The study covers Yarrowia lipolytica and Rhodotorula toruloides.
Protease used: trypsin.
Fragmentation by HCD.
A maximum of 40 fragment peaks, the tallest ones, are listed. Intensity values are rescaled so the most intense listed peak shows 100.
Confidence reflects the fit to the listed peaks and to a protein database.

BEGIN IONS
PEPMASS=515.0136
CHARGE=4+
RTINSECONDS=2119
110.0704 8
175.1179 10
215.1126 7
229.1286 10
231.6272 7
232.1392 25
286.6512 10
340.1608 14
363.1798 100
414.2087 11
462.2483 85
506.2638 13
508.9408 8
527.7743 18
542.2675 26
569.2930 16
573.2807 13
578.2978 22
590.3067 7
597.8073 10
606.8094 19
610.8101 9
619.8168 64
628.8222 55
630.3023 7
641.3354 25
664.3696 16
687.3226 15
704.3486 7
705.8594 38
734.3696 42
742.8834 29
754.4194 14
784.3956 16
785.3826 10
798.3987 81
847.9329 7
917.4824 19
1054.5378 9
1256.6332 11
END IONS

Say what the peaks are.
175.1179 y(1); 232.1392 y(2); 363.1798 y(3); 462.2483 y(4); 231.6272 y(4)^2; 590.3067 y(5); 704.3486 y(7); 414.2087 b(3); 542.2675 b(5); 641.3354 b(6); 754.4194 b(7); 917.4824 b(8); 1054.5378 b(9); 527.7743 b(9)^2; 578.2978 b(10)^2; 1256.6332 b(11); 628.8222 b(11)^2; 705.8594 b(13)^2; 734.3696 b(14)^2; 798.3987 b(15)^2; 847.9329 b(16)^2; 215.1126 y(2)-NH3; 573.2807 y(5)-NH3; 630.3023 y(6)-NH3; 687.3226 y(7)-NH3; 569.2930 b(10)-H2O^2; 619.8168 b(11)-H2O^2; 340.1608 int. HTT; 110.0704 imm H

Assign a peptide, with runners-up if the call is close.
* RQEAGVIYHTTPGGQVMGR	99%

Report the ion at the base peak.
The peak at m/z 363.1798 is y(3): the last 3 residues (MGR), charge 1+.